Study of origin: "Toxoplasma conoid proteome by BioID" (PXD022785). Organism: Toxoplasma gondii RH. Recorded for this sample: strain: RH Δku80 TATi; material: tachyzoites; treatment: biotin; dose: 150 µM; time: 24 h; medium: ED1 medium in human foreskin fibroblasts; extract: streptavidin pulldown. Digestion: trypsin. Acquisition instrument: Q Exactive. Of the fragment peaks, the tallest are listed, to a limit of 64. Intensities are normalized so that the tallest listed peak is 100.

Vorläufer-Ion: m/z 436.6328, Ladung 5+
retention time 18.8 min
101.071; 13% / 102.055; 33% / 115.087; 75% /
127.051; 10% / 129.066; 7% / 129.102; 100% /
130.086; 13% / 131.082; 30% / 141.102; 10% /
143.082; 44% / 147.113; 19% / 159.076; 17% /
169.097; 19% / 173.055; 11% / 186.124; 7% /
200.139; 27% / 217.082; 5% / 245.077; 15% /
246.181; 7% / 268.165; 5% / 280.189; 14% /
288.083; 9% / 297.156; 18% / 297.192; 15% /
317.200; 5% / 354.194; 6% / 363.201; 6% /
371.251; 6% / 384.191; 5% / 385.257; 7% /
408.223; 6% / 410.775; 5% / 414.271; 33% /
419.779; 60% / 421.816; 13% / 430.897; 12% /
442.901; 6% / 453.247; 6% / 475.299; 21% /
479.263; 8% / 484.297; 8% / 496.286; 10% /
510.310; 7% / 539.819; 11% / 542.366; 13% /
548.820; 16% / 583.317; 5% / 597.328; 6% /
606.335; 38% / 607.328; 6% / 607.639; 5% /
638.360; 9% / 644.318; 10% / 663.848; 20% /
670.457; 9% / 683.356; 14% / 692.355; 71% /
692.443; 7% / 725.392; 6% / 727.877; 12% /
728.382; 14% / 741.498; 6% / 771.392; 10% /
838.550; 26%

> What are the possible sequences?
1. AAAKPAQSAGDDEEPAKKPAVK - very strong, 99%

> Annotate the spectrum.
y1-18 129.102
a2 115.087
y13(2+) 692.355
y8(2+) 419.779
b2 143.082
y11(2+) 606.335
y4 414.271
imm(E) 102.055
int SA-28 131.082
int AK 200.139
y8 838.550
y9-18(2+) 475.299
y12(2+) 663.848
int PA 169.097
y1 147.113
int PAQ 297.156
int SA 159.076
y10(2+) 548.820
int DE 245.077
int AKP 297.192
y14(2+) iso1 728.382
y13-18(2+) 683.356
y8(3+) 280.189
y1-17 130.086
y5 542.366
imm(Q) 101.071
y14(2+) 727.877
y10-18(2+) 539.819
int GD 173.055
y15(2+) 771.392
int PA-28 141.102
b7 638.360
int GDD 288.083
y6 670.457
y9(2+) 484.297
a3 186.124
y2 246.181
int AG 129.066
y12(3+) 442.901
b8-18(2+) 354.194
y7(2+) 371.251
b8 725.392
y11-18(2+) 597.328
y7 741.498
b8(2+) 363.201
int DE-28 217.082
int PAV 268.165

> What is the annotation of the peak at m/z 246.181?
m/z 246.181 corresponds to y2, i.e. the last 2 residues (VK), charge 1+.

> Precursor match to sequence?
-0.2 ppm, based on a calculated m/z of 436.6329.